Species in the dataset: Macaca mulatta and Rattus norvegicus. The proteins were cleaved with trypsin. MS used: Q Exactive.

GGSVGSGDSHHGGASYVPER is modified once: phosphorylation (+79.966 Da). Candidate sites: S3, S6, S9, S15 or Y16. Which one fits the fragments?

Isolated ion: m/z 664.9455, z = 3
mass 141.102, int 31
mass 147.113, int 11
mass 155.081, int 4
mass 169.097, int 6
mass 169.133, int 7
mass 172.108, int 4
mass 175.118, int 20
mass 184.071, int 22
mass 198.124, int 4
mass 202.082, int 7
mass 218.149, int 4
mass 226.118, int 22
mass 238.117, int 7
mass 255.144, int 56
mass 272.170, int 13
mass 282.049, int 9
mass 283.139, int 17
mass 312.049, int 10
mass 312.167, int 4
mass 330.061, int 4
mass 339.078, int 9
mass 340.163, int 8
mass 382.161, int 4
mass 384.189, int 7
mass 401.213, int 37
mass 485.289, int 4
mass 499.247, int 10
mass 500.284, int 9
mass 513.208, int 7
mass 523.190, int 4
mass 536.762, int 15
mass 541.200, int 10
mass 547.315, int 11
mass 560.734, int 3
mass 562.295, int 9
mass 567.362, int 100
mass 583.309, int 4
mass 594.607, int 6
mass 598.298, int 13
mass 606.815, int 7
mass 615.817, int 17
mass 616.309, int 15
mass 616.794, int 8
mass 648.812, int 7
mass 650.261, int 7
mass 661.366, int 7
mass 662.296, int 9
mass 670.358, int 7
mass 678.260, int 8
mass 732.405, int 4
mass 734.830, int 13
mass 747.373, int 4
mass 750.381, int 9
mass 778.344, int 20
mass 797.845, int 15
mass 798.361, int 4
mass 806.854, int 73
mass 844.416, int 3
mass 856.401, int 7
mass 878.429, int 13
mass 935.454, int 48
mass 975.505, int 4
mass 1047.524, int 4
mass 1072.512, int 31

S3 fits b3 at 282.049, y15++ at 778.344 and y16++ at 806.854; the alternative, S6, fails to. The fragment evidence, y14++ at 734.830, y15++ at 778.344 and y16++ at 806.854, agrees with S3 but not with S9. For y16++ at 806.854, y9 at 935.454 and y10 at 1072.512, S3 gives a match and placement on S15 gives none. Site assignment: S3 (GGS(ph)VGSGDSHHGGASYVPER).

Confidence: 99%
Assignments: 175.118 (y1) | 184.071 (b3-H3PO4) | 202.082 (int GSG) | 282.049 (b3) | 283.139 (b4-H3PO4) | 340.163 (b5-H3PO4) | 384.189 (y3-NH3) | 401.213 (y3) | 500.284 (y4) | 536.762 (y10++) | 648.812 (y12++) | 734.830 (y14++) | 750.381 (y6) | 778.344 (y15++) | 797.845 (y16-H2O++) | 806.854 (y16++) | 856.401 (y17++) | 878.429 (y8) | 935.454 (y9) | 1072.512 (y10)